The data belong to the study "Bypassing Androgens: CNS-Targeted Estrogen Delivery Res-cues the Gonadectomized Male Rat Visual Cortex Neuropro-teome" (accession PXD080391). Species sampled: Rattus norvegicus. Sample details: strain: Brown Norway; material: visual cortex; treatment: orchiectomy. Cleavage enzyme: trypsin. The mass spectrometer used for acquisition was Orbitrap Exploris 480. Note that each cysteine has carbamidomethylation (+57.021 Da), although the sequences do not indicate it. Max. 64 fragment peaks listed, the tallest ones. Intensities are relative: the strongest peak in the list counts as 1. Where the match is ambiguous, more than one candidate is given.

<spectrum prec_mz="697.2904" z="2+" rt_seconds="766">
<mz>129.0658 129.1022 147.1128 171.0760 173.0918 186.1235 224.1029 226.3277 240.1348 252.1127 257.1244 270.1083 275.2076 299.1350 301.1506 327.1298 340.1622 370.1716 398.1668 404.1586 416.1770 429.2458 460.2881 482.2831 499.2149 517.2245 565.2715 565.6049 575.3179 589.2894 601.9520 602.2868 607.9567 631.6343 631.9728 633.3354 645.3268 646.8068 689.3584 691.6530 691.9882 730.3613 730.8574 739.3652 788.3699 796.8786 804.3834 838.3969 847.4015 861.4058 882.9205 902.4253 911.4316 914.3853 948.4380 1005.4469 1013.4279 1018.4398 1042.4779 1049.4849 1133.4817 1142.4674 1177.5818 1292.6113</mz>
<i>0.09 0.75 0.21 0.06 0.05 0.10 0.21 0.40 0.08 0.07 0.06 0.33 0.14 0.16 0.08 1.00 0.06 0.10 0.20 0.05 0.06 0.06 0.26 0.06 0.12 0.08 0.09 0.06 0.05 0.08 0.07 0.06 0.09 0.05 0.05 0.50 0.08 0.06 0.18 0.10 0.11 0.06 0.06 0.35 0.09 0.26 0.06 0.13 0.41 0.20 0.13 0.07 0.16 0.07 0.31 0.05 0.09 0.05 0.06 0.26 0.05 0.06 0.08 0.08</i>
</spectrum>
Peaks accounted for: 482.28 = y4, 1013.43 = y9, 1142.47 = y10, 252.11 = b2
Assignment: NHEGDEDDGHIR
How sure: 90%
Modified residues: none
Chemical formula: C54H80N20O24
Precursor mass error: +0.6 ppm
Bonds covered: 3 of 11
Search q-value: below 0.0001
Species: Rattus norvegicus